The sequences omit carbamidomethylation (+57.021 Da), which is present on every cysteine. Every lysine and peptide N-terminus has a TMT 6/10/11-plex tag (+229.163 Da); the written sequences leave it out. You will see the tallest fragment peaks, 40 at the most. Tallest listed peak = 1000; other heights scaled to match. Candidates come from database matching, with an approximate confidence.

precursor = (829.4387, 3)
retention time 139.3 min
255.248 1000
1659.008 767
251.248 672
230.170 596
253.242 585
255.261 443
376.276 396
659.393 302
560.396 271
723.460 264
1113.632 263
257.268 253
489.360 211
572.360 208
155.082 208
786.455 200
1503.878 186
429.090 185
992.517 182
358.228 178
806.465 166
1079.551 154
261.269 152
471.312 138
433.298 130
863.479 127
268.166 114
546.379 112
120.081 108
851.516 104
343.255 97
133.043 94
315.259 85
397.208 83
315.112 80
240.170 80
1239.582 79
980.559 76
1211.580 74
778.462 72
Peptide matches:
1) QITSFGESCPGLEQYAIK, probability 99%
Chemical formula: C105[13C]8H178N24[15N]2O34S
Monoisotopic mass: 2485.2929 Da
Mass error: +0.6 ppm
Cleavages seen: 15 of 17
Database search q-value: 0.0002
Order not shown by the fragments: P10-L12
Interpreted peaks: {"230.170": "cleaved tag", "376.276": "y1", "659.393": "b4", "560.396": "y3", "723.460": "y4", "489.360": "y2", "572.360": "b3", "992.517": "b7", "358.228": "b1", "806.465": "b5", "1079.551": "b8", "471.312": "b2", "863.479": "b6", "268.166": "int(PGL)", "120.081": "imm(F)", "851.516": "y5", "133.043": "imm(C(cam))", "397.208": "int(PGLE)", "315.112": "int(CPG)", "1239.582": "b9", "980.559": "y6", "778.462": "a5"}

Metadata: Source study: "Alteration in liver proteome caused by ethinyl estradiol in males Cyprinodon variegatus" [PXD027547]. Species: Cyprinodon variegatus. Sample conditions: run type: fraction series; material: liver; sex: male; TMT mix: 5 ethinyl estradiol 100 ng/L pools and 5 solvent control (DMSO) pools; time: 7 days exposure. The peptides come from proteins digested with trypsin. MS/MS acquired on LTQ Orbitrap Elite.